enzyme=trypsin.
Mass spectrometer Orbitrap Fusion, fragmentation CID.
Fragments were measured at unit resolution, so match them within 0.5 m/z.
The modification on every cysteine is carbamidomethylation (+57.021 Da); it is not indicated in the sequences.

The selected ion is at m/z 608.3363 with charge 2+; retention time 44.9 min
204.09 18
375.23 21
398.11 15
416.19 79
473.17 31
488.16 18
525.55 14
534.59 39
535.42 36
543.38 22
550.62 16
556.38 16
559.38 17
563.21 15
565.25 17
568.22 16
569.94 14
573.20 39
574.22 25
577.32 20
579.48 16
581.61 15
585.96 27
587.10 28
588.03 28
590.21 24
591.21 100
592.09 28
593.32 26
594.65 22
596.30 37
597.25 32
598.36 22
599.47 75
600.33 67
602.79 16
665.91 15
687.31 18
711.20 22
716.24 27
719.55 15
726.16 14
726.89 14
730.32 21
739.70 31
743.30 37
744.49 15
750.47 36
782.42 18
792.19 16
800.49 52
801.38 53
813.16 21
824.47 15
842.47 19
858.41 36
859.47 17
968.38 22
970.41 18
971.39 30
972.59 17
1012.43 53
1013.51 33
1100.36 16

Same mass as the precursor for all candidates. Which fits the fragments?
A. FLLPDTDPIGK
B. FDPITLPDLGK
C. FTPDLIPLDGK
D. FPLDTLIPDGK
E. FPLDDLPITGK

D = FPLDTLIPDGK. Compare the matched b and y ions: 6 for A, 7 for B, 5 for C, 11 for D and 8 for E.

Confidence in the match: 99%
Annotation:
416.19	y4+
599.47	precursor-H2O++
1012.43	b9+
800.49	b7+
534.59	y10++
743.30	y7+
858.41	y8+
1013.51	b9+ iso1
473.17	b4+
971.39	y9+
204.09	y2+
782.42	b7-H2O+
687.31	b6+
859.47	y8+ iso1
972.59	y9+ iso1
744.49	y7+ iso1
398.11	y4-H2O+